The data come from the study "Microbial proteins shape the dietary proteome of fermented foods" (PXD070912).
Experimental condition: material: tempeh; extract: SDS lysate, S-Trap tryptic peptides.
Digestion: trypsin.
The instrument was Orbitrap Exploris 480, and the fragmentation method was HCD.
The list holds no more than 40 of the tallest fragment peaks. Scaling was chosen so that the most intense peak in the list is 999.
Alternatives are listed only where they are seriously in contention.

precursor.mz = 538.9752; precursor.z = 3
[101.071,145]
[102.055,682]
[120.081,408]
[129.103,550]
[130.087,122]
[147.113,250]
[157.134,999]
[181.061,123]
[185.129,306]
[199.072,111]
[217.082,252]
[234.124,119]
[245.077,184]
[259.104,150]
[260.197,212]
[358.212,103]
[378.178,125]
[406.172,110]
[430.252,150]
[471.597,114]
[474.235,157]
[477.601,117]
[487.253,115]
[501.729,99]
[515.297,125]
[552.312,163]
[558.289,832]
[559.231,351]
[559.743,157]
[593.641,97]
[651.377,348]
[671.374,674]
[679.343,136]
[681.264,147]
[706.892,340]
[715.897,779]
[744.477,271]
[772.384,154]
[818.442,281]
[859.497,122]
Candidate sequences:
  AIEGKDSAVGKLGELK - 0.90
Chemical formula: C70H123N19O24
Explained intensity: 47%
Bonds covered: 6 of 15
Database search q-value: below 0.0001
Order not fixed by the main ion series: G4-A8, V9-E14
Fragment annotation:
- 102.055: imm. E
- 129.103: y1-H2O
- 130.087: y1-NH3
- 147.113: y1
- 157.134: a2
- 185.129: b2
- 260.197: y2
- 477.601: y14(3+)
- 515.297: y15(3+)
- 651.377: y13(2+)
- 706.892: y14-H2O(2+)
- 715.897: y14(2+)
- 772.384: b8